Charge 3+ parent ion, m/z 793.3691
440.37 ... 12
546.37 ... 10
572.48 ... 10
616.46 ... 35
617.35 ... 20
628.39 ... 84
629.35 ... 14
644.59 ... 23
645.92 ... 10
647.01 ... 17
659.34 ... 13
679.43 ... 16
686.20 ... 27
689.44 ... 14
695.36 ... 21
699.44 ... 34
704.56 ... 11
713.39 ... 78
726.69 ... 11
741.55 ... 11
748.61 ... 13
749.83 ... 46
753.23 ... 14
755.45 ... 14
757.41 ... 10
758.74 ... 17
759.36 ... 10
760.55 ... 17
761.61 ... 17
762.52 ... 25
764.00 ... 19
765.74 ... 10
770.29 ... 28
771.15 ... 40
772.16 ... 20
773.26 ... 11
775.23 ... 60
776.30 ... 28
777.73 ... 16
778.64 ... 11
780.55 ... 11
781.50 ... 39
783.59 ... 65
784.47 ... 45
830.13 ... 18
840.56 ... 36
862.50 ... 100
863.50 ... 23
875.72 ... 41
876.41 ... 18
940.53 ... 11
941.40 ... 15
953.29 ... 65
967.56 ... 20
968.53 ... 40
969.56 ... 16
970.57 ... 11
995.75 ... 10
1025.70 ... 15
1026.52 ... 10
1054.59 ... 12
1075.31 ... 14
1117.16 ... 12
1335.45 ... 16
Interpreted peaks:
862.50,y8
628.39,y6
713.39,y13²⁺
953.29,b8
749.83,b13-H2O²⁺
875.72,b15²⁺
840.56,b14²⁺
699.44,y7
863.50,y8 13C
758.74,b13²⁺
1025.70,y9
629.35,y6 13C
995.75,b18²⁺
1026.52,y9 13C
Candidate peptides:
1. EFQQGEAYPDSTYYAPAAITR, probability 0.90
Mods: none; Calculated monoisotopic mass: 2377.0863 Da; Share of listed intensity explained: 37%; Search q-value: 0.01

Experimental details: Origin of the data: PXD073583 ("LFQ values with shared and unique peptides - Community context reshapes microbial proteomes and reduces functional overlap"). Cell pellets sonicated, proteins separated by SDS-PAGE with in-gel digestion, or S-Trap plus basic pH reversed-phase fractionation for pairwise pellets; supernatants enriched with StrataClean beads then gel. C18 nanoLC, CID data-dependent MS/MS on LTQ Orbitrap, Velos Pro or Elite. Recorded for this sample: medium: YCFA medium. The protease used was trypsin. The fragmentation method was CID. Fragment tolerance: 0.5 m/z.